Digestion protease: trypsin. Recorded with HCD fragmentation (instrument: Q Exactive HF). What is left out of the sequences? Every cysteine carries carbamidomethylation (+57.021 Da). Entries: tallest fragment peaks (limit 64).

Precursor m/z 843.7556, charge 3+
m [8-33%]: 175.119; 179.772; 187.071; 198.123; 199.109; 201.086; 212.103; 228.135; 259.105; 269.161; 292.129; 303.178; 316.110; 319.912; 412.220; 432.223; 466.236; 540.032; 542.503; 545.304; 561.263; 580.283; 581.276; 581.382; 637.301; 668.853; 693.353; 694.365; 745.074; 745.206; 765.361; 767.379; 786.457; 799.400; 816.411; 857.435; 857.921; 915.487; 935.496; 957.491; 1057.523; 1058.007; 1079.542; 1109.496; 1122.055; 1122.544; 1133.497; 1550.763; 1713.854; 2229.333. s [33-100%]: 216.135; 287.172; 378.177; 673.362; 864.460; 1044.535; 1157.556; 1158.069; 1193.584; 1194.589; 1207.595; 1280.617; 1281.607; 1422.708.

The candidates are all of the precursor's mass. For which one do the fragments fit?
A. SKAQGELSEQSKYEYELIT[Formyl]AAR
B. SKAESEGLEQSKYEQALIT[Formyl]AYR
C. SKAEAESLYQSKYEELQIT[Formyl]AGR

Select C (SKAEAESLYQSKYEELQIT[Formyl]AGR).

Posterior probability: 90%
Labelled peaks: 175.119 is y1+, 198.123 is b2-H2O+, 199.109 is b2-NH3+, 201.086 is AE internal, 216.135 is b2+, 269.161 is b3-H2O+, 287.172 is b3+, 292.129 is YQ internal, 303.178 is y3+, 432.223 is y4+, 545.304 is y5+, 673.362 is y6+, 767.379 is y13-NH3++, 786.457 is y7+, 816.411 is b8+, 857.435 is y14++, 915.487 is y8+, 957.491 is y16++, 1044.535 is y9+, 1057.523 is y18++, 1122.055 is y19++, 1157.556 is y20++, 1207.595 is y10+, 1422.708 is y12+, 1550.763 is y13+, 1713.854 is y14+